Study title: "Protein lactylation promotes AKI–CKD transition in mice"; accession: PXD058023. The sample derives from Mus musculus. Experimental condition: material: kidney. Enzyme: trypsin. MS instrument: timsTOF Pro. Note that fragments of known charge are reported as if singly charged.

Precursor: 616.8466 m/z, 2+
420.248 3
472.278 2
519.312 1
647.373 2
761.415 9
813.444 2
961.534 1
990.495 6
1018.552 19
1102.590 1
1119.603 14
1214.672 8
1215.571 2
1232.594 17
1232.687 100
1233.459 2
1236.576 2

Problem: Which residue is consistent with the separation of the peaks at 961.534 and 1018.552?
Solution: The gap amounts to 57.018; the matching residue is glycine (G) at residue mass 57.021.

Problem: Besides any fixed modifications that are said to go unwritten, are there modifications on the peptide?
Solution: Yes. What should be reported: lactylation on K4.

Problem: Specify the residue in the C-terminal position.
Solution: Lysine, written K.

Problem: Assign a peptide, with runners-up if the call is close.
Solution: ITGK[Lactyl]NQVTATK
Certainty: good

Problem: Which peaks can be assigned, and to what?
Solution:
ion	m/z
parent	1232.69
y9	1018.55
y10	1119.60
y7	761.42
y4	420.25
b7	813.44
y6	647.37
b4	472.28
y8	961.53
y5	519.31

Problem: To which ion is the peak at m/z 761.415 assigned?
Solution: It is y7 at m/z 761.415: the last 7 residues (NQVTATK), charge 1+.

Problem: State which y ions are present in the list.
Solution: y4, y5, y6, y7, y8, y9 and y10.

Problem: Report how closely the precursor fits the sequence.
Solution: The calculated m/z equals 616.8459; accordingly, the error equals +1.2 ppm.

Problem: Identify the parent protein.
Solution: Dihydrolipoyl dehydrogenase, mitochondrial (Dld, O08749), residues 156 to 166.